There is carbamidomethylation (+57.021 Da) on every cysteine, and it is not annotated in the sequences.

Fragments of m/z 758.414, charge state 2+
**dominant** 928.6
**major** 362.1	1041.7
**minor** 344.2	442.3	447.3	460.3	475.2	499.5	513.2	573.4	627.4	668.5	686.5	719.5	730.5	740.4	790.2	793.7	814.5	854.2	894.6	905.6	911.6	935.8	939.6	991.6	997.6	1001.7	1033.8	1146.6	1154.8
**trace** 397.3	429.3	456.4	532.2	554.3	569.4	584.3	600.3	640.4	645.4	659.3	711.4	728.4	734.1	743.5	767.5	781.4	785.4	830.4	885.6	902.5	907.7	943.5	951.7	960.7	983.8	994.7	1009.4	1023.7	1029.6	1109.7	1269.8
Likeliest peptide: MDDLINQILTLAR
ID confidence: 99%
Mods: none
Intensity explained: 41%
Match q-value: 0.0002
Annotation: y8 = 928.6; y9 = 1041.7; b3 = 362.1; y5 = 573.4; y7 = 814.5; y6 = 686.5; b4 = 475.2; y4 = 460.3; y8-NH3 = 911.6; y6-H2O = 668.5; a4 = 447.3; y10 = 1154.8; b8 = 943.5; y11 = 1269.8; y9-H2O = 1023.7; b7 = 830.4

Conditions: The sample: run type: fraction series; organism: Candidatus Nanohaloarchaeum antarcticus with Halorubrum lacusprofundi (enrichment co-culture); material: cells (whole cell protein extract); extract: SDS-PAGE gel slice, in-gel trypsin digest; fraction: gel slice 52-95 kDa. Protease used: trypsin. Instrument of acquisition: Orbitrap Fusion Lumos. Expect fragment mass errors of up to 0.5 m/z.